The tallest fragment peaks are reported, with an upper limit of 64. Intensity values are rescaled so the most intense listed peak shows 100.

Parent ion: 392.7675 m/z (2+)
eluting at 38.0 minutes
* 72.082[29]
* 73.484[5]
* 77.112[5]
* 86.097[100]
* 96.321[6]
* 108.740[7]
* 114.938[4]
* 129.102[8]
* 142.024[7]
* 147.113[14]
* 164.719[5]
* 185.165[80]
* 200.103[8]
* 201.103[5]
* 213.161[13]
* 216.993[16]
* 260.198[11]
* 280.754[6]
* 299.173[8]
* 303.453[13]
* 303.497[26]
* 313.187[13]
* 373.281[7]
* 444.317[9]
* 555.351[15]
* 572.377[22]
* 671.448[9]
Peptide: LVQALLK 75%; alternatively IVQAIIK 25%
Mass alone cannot separate the I and L versions.
Neutral mass: 783.520 Da
Peak labels for the first candidate: 147.113 -> y1 +K, 260.198 -> y2 +L, 373.281 -> y3 +L, 444.317 -> y4 +A, 572.377 -> y5 +Q, 671.448 -> y6 +V, 213.161 -> b2 +LV, 129.102 -> y1-H2O, 555.351 -> y5-NH3, 185.165 -> a2, 200.103 -> int QA, 299.173 -> int VQA, 313.187 -> int QAL, 72.082 -> immonium V, 86.097 -> immonium L/I

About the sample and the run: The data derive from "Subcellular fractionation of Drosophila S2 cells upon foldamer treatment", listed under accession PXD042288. Organism: Drosophila melanogaster. The sample: material: cultured cells; medium: Schneider's Drosophila medium; time: 48 h. Enzymatic digestion was performed using trypsin. The mass spectrometer used was Q Exactive HF, with HCD as the fragmentation method.